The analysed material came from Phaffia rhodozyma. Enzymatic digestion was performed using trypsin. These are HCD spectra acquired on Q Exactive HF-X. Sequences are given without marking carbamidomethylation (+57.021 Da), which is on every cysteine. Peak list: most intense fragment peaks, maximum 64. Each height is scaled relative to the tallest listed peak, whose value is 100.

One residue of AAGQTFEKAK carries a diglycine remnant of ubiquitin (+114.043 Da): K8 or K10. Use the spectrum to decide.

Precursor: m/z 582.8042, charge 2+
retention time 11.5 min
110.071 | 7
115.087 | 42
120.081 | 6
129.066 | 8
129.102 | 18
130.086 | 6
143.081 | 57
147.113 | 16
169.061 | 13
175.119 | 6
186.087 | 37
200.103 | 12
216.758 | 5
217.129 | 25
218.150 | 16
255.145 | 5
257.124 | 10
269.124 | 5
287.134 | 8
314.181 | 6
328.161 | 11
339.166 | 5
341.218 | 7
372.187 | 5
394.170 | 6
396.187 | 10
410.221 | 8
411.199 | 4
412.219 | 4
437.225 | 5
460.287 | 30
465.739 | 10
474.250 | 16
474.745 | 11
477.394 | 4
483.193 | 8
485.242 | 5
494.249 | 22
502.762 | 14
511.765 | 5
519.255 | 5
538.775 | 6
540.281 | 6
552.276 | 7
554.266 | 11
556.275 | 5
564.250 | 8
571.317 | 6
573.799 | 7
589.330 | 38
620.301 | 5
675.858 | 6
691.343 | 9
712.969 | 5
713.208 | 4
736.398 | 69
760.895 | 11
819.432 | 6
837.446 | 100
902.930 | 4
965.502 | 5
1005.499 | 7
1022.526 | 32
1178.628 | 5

When tested against y1 at 147.113 and y2 at 218.150, the placement at K8 holds and the placement at K10 does not. The site is K8: AAGQTFEK(gg)AK.

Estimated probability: 99%
Peaks accounted for: 115.087 is a2; 120.081 is Imm-F; 129.066 is int(AG); 129.102 is y1-H2O; 130.086 is y1-NH3; 143.081 is b2; 147.113 is y1; 186.087 is int(GQ); 200.103 is b3; 218.150 is y2; 257.124 is int(AGQ); 269.124 is int(GQT-H2O); 287.134 is int(GQT); 314.181 is int(K(gg)A); 328.161 is b4; 372.187 is int(EK(gg)); 410.221 is y6-H2O²⁺; 411.199 is b5-H2O; 460.287 is y3; 474.250 is y7-H2O²⁺; 474.745 is y7-NH3²⁺; 502.762 is y8-H2O²⁺; 511.765 is y8²⁺; 519.255 is int(FEK(gg)); 538.775 is y9-NH3²⁺; 571.317 is y4-H2O; 573.799 is precursor-H2O²⁺; 589.330 is y4; 620.301 is int(TFEK(gg)); 736.398 is y5; 819.432 is y6-H2O; 837.446 is y6; 965.502 is y7; 1005.499 is y8-NH3; 1022.526 is y8